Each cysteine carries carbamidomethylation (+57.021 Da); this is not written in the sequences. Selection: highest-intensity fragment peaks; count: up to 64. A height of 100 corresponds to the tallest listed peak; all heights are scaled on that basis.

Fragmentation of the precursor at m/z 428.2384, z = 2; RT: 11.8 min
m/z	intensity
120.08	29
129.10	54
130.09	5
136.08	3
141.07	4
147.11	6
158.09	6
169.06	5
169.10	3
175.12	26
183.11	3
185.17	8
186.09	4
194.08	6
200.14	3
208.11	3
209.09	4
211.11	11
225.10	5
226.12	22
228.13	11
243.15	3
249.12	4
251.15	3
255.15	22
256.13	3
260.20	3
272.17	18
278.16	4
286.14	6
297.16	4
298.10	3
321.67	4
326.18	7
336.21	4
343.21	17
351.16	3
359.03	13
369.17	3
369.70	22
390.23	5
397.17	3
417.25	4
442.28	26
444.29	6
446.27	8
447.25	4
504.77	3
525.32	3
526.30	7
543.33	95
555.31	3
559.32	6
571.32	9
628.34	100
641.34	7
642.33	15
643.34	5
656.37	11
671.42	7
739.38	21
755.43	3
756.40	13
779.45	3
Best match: VQGEVAPR (prob. 99%)
Calculated monoisotopic mass: 854.4610 Da; Explained intensity: 45%; Bonds covered: 7 of 7; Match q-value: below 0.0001; Precursor neutral mass: 854.462 Da
Peak assignments:
158.09 y1-NH3
169.10 int(AP)
175.12 y1
186.09 int(QG)
200.14 a2
211.11 b2-NH3
228.13 b2
255.15 y2-NH3
272.17 y2
286.14 int(GEV)
326.18 y3-NH3
343.21 y3
369.70 y7-H2O^2
397.17 b4-NH3
442.28 y4
571.32 y5
628.34 y6
739.38 y7-NH3
756.40 y7

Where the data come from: Taxonomy: Moorella thermoacetica ATCC 39073. Sample conditions: strain: ATCC 39073. Protease for the digest: trypsin. Which instrument and fragmentation? Orbitrap Fusion Lumos and HCD.